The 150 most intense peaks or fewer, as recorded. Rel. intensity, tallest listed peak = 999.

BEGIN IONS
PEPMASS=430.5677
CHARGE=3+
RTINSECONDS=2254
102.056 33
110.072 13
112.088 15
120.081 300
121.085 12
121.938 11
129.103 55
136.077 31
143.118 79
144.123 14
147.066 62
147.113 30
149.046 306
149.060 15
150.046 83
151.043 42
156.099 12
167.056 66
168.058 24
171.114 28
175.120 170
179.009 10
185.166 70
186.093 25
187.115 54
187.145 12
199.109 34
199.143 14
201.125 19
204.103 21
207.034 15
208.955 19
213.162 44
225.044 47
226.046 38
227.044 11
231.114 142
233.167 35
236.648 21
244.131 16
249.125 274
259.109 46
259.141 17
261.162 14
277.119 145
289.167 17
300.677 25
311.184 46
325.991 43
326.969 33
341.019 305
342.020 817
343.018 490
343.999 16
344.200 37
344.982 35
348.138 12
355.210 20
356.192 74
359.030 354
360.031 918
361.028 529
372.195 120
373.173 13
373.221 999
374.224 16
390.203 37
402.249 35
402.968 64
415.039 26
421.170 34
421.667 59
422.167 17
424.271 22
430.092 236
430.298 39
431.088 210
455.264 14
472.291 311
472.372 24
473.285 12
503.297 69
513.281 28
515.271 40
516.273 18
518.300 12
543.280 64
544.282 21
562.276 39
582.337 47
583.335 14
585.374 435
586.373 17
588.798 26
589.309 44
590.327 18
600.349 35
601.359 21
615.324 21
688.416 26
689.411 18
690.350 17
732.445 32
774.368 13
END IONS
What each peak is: y1 +R 175.120; y2 +N 289.167; y3 +L 402.249; y4 +T 503.297; y5 +P 600.349; y5²⁺ 300.677; b2 +KD 244.131; b5 +IAD 543.280; b6 +F 690.350; y5-H2O 582.337; y9-NH3²⁺ 515.271; R-NH3 immonium 112.088; F immonium 120.081; F immonium 13C 121.085; b5 13C 544.282
Match: KDIADFPTLNR
Confidence: high, 90%
Alternative assignments: -
PTMs: none
Monoisotopic mass: 1288.6776 Da
Matched intensity: 9%
Cleavages seen: 7 of 10
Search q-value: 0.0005
Source protein: Mitochondrial inner membrane i-AAA protease supercomplex subunit MGR1 (MGR1, P25573)
Residues: 114-124
Measured neutral mass: 1288.681 Da
Looks chimeric with: EFLVPTR (2+, m/z 431.25): b2 277.119; y3 373.221; b3 390.203; y4 472.291; y5 585.374; y6 732.445

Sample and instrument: The sample under study is from Saccharomyces cerevisiae. The sample: material: mitochondria; genotype: wild type; method: Orbitrap Exploris 480, DDA positive mode. Peptides were produced with trypsin as the protease. Fragmentation was carried out by HCD.